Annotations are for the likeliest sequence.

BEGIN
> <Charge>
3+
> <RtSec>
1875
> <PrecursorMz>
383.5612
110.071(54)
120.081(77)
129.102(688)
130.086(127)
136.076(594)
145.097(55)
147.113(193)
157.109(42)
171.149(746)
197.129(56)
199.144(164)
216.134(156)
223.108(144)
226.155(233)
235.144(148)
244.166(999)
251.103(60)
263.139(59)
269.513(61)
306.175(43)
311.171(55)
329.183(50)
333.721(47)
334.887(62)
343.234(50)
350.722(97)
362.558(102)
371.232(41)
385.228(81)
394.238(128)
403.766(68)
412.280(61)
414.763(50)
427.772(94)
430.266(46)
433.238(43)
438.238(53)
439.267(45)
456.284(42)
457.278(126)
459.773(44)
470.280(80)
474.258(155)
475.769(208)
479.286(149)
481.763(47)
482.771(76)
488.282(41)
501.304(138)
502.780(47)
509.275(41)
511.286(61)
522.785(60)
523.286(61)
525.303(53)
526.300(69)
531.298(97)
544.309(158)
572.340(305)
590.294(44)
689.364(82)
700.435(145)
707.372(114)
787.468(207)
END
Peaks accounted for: 147.113 is y1+ | 244.166 is y2+ | 343.234 is y3+ | 430.266 is y4+ | 501.304 is y5+ | 572.340 is y6+ | 700.435 is y7+ | 350.722 is y7++ | 787.468 is y8+ | 394.238 is y8++ | 475.769 is y9++ | 525.303 is y10++ | 199.144 is b2+ | 129.102 is y1-H2O+ | 130.086 is y1-NH3+ | 226.155 is y2-H2O+ | 385.228 is y8-H2O++ | 171.149 is a2+ | 197.129 is internal-VP | 216.134 is internal-SK | 223.108 is internal-YS-CO | 235.144 is internal-VY-CO | 251.103 is internal-YS | 263.139 is internal-VY | 329.183 is internal-AASV | 136.076 is immonium Y
Match: VVYSKAASVPK
P(correct): 0.99
Chemical formula: C53H89N13O15; Monoisotopic mass: 1147.6601 Da; Precursor mass error: +1.4 ppm; From protein: Eukaryotic translation initiation factor 5 (EIF5, P55010); Protein positions: 403-413; Species: Homo sapiens; Residues the ladder does not order: none

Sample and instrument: Sample organism: Homo sapiens. Sample conditions: extract: HLA-I bound peptides (immunoprecipitation). The spectra come from peptides that were not subjected to protease digestion. Acquisition: HCD on Orbitrap Fusion Lumos.